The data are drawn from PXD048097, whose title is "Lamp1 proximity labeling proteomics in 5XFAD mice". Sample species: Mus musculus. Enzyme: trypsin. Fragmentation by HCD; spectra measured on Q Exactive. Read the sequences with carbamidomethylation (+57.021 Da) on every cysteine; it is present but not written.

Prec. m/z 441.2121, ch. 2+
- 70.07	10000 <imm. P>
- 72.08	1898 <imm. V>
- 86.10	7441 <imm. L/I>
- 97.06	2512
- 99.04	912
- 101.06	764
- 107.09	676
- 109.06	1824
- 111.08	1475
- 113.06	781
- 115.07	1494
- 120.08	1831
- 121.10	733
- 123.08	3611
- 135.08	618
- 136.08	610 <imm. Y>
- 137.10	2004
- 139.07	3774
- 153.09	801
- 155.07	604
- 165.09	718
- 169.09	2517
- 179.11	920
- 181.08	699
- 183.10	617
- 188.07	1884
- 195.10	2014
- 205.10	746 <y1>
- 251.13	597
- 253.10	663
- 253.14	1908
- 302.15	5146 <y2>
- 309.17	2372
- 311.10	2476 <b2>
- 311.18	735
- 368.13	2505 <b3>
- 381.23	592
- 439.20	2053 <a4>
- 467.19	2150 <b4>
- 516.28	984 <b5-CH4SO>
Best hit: M(ox)YGVLPW
Confidence in the match: 99%
Formula: C43H60N8O10S; Theoretical neutral mass: 880.4153 Da; Explained intensity: 47%; Bond coverage: 5 of 6; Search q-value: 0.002; Protein match: Myelin proteolipid protein (Plp1, P60202); Location: 206-212; Protein's organism: Mus musculus; Measured neutral mass: 880.410 Da; Order not shown by the fragments: M1-Y2